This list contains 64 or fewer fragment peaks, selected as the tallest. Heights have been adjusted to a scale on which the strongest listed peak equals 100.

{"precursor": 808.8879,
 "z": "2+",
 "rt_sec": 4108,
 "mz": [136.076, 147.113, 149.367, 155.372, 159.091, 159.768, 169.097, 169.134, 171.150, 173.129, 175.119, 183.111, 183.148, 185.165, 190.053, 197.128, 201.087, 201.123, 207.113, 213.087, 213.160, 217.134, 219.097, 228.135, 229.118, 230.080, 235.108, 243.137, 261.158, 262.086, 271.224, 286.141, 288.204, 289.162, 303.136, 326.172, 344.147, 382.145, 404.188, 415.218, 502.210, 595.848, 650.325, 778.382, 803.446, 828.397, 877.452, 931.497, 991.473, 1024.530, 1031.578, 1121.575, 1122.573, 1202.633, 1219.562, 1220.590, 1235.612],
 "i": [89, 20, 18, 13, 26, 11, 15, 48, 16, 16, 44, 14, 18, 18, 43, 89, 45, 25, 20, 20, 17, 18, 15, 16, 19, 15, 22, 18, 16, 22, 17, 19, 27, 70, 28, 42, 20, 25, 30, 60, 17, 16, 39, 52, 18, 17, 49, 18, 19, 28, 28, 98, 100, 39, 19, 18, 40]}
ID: AYM[Oxidation]NPFVQFVDGGR [0.90]
PTMs: oxidation on M3; Calculated mass: 1615.7453 Da; Precursor error: +9.8 ppm
Assignments:
- y1 +R, 175.119
- y3 +GG, 289.162
- y4 +D, 404.188
- y6 +FV, 650.325
- y7 +Q, 778.382
- y8 +V, 877.452
- y9 +F, 1024.530
- y10 +P, 1121.575
- y11 +N, 1235.612
- b2 +AY, 235.108
- b3 +M[Oxidation], 382.145
- a2, 207.113
- imm(Y), 136.076
- y10 isotope, 1122.573

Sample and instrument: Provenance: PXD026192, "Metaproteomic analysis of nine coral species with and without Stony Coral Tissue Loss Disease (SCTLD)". Experimental condition: organism: Colpophyllia natans; material: coral nubbin (tissue with skeleton). enzyme=trypsin. Run on Orbitrap Fusion Lumos.